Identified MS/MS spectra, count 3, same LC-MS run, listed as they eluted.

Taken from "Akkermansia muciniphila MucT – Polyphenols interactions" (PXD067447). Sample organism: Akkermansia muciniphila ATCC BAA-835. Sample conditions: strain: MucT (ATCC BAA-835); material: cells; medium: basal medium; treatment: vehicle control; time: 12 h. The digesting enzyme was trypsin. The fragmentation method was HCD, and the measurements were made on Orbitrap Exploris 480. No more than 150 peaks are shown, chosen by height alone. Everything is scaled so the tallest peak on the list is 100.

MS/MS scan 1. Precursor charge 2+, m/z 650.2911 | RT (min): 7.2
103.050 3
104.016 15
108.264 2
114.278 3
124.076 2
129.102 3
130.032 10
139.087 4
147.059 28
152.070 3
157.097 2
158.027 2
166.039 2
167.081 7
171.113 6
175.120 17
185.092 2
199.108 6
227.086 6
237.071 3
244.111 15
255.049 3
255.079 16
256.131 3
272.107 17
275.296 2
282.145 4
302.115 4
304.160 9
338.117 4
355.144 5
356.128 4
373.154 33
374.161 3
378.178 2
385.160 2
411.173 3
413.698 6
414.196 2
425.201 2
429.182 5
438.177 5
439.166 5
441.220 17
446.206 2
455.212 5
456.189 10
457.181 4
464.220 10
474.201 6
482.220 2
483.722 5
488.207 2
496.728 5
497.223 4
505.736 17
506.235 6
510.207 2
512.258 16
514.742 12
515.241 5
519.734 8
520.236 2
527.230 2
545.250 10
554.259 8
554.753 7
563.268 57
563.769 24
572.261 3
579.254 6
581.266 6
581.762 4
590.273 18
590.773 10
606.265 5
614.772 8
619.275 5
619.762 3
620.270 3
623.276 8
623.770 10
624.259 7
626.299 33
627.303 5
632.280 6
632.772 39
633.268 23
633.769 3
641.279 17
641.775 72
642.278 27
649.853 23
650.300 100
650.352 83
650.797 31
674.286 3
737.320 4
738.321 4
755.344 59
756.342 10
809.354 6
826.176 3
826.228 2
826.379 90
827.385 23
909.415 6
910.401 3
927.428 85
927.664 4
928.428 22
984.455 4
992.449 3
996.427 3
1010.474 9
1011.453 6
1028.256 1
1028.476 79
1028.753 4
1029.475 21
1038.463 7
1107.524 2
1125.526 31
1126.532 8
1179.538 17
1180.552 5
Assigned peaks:
175.12 y1 +R
304.16 y2 +E
441.22 y3 +H
512.26 y4 +A
626.30 y5 +N
755.34 y6 +E
378.18 y6^2
826.38 y7 +A
413.70 y7^2
927.43 y8 +T
464.22 y8^2
1028.48 y9 +T
514.74 y9^2
1125.53 y10 +P
563.27 y10^2
272.11 b2 +C(pam)P
373.15 b3 +T
474.20 b4 +T
674.29 b6 +AE
996.43 b9 +NAH
737.32 y6-H2O
809.35 y7-NH3
909.42 y8-H2O
910.40 y8-NH3
455.21 y8-H2O^2
1010.47 y9-H2O
1011.45 y9-NH3
505.74 y9-H2O^2
1107.52 y10-H2O
554.26 y10-H2O^2
554.75 y10-NH3^2
355.14 b3-H2O
456.19 b4-H2O
527.23 b5-H2O
147.06 a1
244.11 a2
446.21 a4
641.28 prec-H2O^2
641.78 prec-NH3^2
171.11 internal PT-CO
199.11 internal PT
374.16 b3 isotope
414.20 y7^2 isotope
506.24 y9-H2O^2 isotope
515.24 y9^2 isotope
563.77 y10^2 isotope
627.30 y5 isotope
642.28 prec-NH3^2 isotope
738.32 y6-H2O isotope
756.34 y6 isotope
827.39 y7 isotope
928.43 y8 isotope
1029.48 y9 isotope
1126.53 y10 isotope
Likeliest peptide: C(pam)PTTAENAHER
Confidence in the match: 90%
Not ruled out: none found
Mass error: +0.2 ppm | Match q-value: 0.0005 | Source protein: Beta-ketoacyl-[acyl-carrier-protein] synthase III (fabH, B2UPJ0) | Organism: Akkermansia muciniphila | Precursor neutral mass: 1298.568 Da

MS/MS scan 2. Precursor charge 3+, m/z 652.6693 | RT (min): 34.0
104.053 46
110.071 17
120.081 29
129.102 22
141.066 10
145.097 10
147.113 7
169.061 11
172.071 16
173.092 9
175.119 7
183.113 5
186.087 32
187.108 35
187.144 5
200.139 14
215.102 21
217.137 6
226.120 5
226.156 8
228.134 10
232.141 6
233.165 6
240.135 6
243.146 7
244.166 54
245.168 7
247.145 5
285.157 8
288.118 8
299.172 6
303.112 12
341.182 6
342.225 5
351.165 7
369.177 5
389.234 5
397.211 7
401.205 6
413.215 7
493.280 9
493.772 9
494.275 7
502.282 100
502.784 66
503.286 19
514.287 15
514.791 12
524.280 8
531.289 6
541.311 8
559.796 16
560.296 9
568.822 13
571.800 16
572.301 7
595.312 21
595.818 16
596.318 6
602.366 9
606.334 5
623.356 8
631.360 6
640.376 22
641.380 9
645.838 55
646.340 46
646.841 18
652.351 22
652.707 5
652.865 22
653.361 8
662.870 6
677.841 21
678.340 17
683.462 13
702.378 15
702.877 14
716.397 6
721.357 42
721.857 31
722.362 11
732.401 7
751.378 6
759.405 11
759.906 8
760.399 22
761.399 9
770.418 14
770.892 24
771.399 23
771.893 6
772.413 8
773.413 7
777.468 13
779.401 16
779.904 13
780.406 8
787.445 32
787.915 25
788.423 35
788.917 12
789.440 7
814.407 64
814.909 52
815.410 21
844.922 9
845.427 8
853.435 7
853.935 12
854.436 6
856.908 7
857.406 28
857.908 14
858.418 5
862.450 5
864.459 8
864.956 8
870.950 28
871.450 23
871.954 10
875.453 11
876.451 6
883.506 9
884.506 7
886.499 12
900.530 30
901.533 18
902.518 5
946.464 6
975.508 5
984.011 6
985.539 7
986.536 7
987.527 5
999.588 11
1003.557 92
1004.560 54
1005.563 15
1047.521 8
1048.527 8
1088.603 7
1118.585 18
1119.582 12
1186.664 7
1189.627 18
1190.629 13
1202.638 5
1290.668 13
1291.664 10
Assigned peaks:
175.12 y1 +R
571.80 y9^2
677.84 y11^2 +PD
721.36 y12^2 +S
770.89 y13^2 +V
814.41 y14^2 +S
870.95 y15^2 +I
215.10 b2 +DV
514.29 b5 +ISV
397.21 b4-H2O
187.11 a2
120.08 imm F
572.30 y9^2 isotope
678.34 y11^2 isotope
721.86 y12^2 isotope
722.36 y12^2 2nd isotope
771.40 y13^2 isotope
814.91 y14^2 isotope
815.41 y14^2 2nd isotope
871.45 y15^2 isotope
871.95 y15^2 2nd isotope
Likeliest peptide: DVISVSPDDTFLTAYRR selected as M+1
Confidence in the match: 90%
Not ruled out: none found
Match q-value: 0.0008 | Source protein: inorganic diphosphatase (Amuc_1225, B2URG5) | Organism: Akkermansia muciniphila | Precursor neutral mass: 1954.986 Da (M+1 peak)

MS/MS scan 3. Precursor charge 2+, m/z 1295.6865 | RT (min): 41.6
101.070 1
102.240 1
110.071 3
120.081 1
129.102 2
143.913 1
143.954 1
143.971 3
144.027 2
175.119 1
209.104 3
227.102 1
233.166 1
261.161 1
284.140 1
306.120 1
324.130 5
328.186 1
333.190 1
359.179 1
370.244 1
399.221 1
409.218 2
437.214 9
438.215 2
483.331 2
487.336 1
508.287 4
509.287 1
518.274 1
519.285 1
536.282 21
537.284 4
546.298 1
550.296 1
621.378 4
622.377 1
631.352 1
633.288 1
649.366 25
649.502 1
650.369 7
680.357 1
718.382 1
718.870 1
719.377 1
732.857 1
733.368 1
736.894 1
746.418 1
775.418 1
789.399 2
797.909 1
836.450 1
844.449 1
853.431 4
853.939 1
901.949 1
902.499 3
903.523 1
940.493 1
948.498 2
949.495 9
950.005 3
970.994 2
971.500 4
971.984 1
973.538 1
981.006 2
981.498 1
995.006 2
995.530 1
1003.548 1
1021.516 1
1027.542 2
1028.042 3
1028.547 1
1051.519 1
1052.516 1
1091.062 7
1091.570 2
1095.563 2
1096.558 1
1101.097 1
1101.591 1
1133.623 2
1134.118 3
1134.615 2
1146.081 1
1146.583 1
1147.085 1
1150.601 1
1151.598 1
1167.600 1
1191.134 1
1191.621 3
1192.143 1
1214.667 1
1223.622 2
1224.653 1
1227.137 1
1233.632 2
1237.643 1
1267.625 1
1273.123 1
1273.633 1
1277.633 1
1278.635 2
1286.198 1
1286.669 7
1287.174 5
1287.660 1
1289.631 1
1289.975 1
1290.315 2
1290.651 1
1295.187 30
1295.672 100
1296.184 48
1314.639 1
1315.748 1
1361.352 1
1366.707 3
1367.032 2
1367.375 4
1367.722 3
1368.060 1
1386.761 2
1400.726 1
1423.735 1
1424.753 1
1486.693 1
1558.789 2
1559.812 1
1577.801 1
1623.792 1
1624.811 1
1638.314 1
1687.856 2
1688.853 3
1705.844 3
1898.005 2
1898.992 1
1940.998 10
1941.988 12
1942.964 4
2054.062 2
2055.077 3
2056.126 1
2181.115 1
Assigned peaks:
175.12 y1 +R
333.19 y3 +TG
546.30 y5 +NV
948.50 y9
1095.56 y10 +F
1423.74 y13 +AEK
1687.86 y15 +TY
1941.00 y18 +PGV
970.99 y18^2
2054.06 y19 +L
1027.54 y19^2
1133.62 y21^2 +LV
1191.13 y22^2 +D
209.10 b2 +HA
324.13 b3 +D
437.21 b4 +L
536.28 b5 +V
649.37 b6 +L
746.42 b7 +P
902.50 b9 +GV
1003.55 b10 +T
1237.64 b12 +YA
1366.71 b13 +E
306.12 b3-H2O
518.27 b5-H2O
631.35 b6-H2O
409.22 a4
508.29 a5
1286.20 prec-H2O^2
1286.67 prec-NH3^2
1295.19 prec^2
328.19 internal DLV
399.22 internal ADLV
110.07 imm H
120.08 imm F
438.22 b4 isotope
509.29 a5 isotope
537.28 b5 isotope
650.37 b6 isotope
949.50 y9 isotope
971.50 y18^2 isotope
1028.04 y19^2 isotope
1028.55 y19^2 2nd isotope
1096.56 y10 isotope
1134.12 y21^2 isotope
1134.62 y21^2 2nd isotope
1287.17 prec-NH3^2 isotope
1367.72 b13 isotope
1688.85 y15 isotope
1941.99 y18 isotope
2055.08 y19 isotope
Likeliest peptide: HADLVLPGVTYAEKFGTMINVTGR selected as M+1
Confidence in the match: 99%
Not ruled out: none found
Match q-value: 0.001 | Source protein: Ferredoxin (Amuc_1611, B2ULY7) | Organism: Akkermansia muciniphila | Precursor neutral mass: 2589.358 Da (M+1 peak)